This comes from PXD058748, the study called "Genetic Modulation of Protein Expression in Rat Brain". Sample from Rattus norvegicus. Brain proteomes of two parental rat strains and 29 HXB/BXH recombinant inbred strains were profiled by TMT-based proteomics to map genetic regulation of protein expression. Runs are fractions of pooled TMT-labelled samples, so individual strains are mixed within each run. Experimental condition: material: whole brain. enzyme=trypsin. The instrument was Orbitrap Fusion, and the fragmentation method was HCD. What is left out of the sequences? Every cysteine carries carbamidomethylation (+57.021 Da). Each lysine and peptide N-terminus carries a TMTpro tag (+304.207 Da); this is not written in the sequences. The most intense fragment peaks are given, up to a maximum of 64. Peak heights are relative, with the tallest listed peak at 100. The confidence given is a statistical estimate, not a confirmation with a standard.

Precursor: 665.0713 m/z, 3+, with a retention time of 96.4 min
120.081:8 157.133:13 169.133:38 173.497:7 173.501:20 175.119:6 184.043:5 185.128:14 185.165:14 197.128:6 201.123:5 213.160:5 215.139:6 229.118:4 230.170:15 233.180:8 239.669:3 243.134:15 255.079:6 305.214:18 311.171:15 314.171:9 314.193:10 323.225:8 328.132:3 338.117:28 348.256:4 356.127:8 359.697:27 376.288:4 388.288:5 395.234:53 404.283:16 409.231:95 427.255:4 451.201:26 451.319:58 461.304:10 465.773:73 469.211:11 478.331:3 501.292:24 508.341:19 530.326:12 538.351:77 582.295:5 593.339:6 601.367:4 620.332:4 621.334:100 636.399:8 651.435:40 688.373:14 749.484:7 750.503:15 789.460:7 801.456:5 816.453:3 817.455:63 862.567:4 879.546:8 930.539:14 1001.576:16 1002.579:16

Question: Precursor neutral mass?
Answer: Computed: 1992.192 Da. Method: (m/z − 1.00728) × 3.

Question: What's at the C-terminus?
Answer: K = lysine.

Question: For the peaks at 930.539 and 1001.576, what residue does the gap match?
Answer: Delta = 71.037; match: alanine (A) (residue mass 71.037).

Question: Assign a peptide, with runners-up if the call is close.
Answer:
- VGCPVLALEVLSK (confidence 99%)

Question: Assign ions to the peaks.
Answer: 451.319: y1, 538.351: y2, 651.435: y3, 750.503: y4, 879.546: y5, 404.283: b1, 461.304: b2, 621.334: b3, 817.455: b5, 930.539: b6, 1001.576: b7, 376.288: a1, 593.339: a3, 789.460: a5, 314.171: int ALE, 427.255: int LALE, 305.214: cleaved tag, 1002.579: b7 M+1

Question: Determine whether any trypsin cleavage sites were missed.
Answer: The peptide contains none.

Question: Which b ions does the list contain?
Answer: b1, b2, b3, b5, b6 and b7.

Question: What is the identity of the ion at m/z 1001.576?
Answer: m/z 1001.576 is labelled b7, which refers to the first 7 residues (VGCPVLA), charge 1+.